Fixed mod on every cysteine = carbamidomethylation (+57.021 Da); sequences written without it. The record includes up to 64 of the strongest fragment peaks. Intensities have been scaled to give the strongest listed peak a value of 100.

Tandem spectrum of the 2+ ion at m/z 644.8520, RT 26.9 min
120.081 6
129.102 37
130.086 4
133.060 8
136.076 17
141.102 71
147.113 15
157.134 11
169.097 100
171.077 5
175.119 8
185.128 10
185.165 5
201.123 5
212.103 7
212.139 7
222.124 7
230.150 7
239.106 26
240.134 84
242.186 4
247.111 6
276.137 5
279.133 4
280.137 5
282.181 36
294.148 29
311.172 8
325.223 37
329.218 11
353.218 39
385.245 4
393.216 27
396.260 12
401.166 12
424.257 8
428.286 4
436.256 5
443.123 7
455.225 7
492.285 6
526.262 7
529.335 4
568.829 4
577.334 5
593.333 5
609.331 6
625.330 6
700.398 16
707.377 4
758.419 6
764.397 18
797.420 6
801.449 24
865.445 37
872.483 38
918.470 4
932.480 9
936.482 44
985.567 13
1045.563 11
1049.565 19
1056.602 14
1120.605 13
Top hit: APALATGNTVVM[Oxidation]K
ID confidence: very strong
Close rivals: n/a
PTMs: oxidation on M12
Molecular formula: C55H97N15O18S
Calculated monoisotopic mass: 1287.6857 Da
Mass error: +2.9 ppm
Explained intensity: 82%
Bonds covered: 12 of 12
Protein match: Aldehyde dehydrogenase X, mitochondrial (ALDH1B1, P30837)
Organism: Homo sapiens
Peptide ends: one end was not made by the enzyme
Order not fixed by the main ion series: none
Ions assigned: 169.097 is b2+, 240.134 is b3+, 141.102 is a2+, 936.482 is y9+, 353.218 is b4+, 872.483 is y9-CH4SO+, 865.445 is y8+, 129.102 is y1-H2O+, 325.223 is a4+, 282.181 is PAL internal, 294.148 is y2+, 393.216 is y3+, 801.449 is y8-CH4SO+, 1049.565 is y10+, 764.397 is y7+, 700.398 is y7-CH4SO+, 147.113 is y1+, 1056.602 is y11-CH4SO+, 985.567 is y10-CH4SO+, 1120.605 is y11+, 396.260 is a5+, 329.218 is y3-CH4SO+, 157.134 is AL-CO internal, 185.128 is AL internal, 424.257 is b5+, 230.150 is y2-CH4SO+, 222.124 is b3-H2O+, 212.139 is a3+, 609.331 is y12++, 492.285 is y4+, 247.111 is VM[Oxidation] internal, 797.420 is b9+, 593.333 is y5+, 276.137 is y2-H2O+, 577.334 is y12-CH4SO++, 201.123 is TV internal, 130.086 is y1-NH3+, 707.377 is y6+, 918.470 is y9-H2O+, 428.286 is y4-CH4SO+, 529.335 is y5-CH4SO+

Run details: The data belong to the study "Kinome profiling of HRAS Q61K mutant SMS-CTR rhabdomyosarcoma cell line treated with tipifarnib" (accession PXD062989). Species of origin: Homo sapiens. Recorded for this sample: strain: SMS-CTR; material: rhabdomyosarcoma cell line; genotype: HRAS Q61K mutant; extract: multiplexed kinase inhibitor bead enrichment. The protease here was trypsin. Peptides were fragmented with HCD and the spectra were recorded on Q Exactive HF.